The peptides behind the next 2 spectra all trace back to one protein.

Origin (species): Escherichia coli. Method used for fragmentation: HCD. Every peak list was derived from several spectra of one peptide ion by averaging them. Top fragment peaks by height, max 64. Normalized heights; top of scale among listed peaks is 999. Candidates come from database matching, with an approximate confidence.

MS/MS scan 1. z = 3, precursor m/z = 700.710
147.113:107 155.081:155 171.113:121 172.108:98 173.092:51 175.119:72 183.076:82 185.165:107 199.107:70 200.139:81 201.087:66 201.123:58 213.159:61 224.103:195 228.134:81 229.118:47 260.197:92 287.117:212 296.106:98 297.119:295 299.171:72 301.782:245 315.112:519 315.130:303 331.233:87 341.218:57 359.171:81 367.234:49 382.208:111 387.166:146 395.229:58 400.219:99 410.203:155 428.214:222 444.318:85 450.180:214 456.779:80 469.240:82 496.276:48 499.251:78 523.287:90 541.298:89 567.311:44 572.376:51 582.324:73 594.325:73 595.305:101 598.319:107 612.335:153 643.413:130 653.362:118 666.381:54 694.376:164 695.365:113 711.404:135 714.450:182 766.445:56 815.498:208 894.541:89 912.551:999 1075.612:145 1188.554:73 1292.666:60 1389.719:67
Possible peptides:
1. EANLIAVPGC[+57.0215]YPTAAQLALK	99%
Peak labels:
y1	147.113
internal PG	155.081
internal AV	171.113
a2	173.092
b2-H2O	183.076
internal PT	199.107
internal NL-CO	200.139
b2	201.087
internal NL	228.134
y2	260.197
b3-H2O	297.119
internal ANL	299.171
internal PGC[+57.0215]	315.112
b3	315.130
y3	331.233
internal NLI	341.218
a4	400.219
b4-H2O	410.203
b4	428.214
y4	444.318
y9²⁺	456.779
internal PTAAQ	469.240
b5-H2O	523.287
b5	541.298
y5	572.376
internal PTAAQL	582.324
b6-H2O	594.325
b6-NH3	595.305
b6	612.335
y6	643.413
b7-NH3	694.376
y13²⁺	695.365
b7	711.404
y7	714.450
y8	815.498
y9-H2O	894.541
y9	912.551
y10	1075.612
y12	1292.666
y13	1389.719

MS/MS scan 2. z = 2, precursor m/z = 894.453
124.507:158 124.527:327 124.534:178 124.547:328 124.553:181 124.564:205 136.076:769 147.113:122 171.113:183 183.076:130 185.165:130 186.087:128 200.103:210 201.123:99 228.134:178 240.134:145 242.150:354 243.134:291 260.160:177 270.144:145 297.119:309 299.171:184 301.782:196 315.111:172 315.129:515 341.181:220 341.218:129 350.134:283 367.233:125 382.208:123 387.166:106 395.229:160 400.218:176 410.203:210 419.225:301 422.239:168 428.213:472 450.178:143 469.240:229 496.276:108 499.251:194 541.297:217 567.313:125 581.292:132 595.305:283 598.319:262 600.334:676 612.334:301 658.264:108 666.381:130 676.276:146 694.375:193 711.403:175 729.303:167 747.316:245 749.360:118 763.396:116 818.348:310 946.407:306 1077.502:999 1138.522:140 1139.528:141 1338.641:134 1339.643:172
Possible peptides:
1. EANLIAVPGC[+57.0215]YPTAAQL	99%
Peak labels:
imm. Y	136.076
internal AV	171.113
b2-H2O	183.076
internal AN	186.087
internal AQ	200.103
internal NL	228.134
y2-H2O	242.150
y2-NH3	243.134
y2	260.160
internal PTA	270.144
b3-H2O	297.119
internal ANL	299.171
internal PGC[+57.0215]	315.111
b3	315.129
internal PTAA	341.181
internal NLI	341.218
a4	400.218
b4-H2O	410.203
b4	428.213
internal PTAAQ	469.240
b5	541.297
b6-NH3	595.305
y6	600.334
b6	612.334
internal PGC[+57.0215]YPT	676.276
b7-NH3	694.375
b7	711.403
y7	763.396
y10	1077.502

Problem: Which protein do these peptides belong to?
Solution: N-acetyl-gamma-glutamyl-phosphate reductase (argC, P11446).

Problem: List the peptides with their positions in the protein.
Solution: EANLIAVPGCYPTAAQL (145-161), EANLIAVPGCYPTAAQLALK (145-164).

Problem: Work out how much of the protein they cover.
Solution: Covered: 20 of 334 residues = 6%.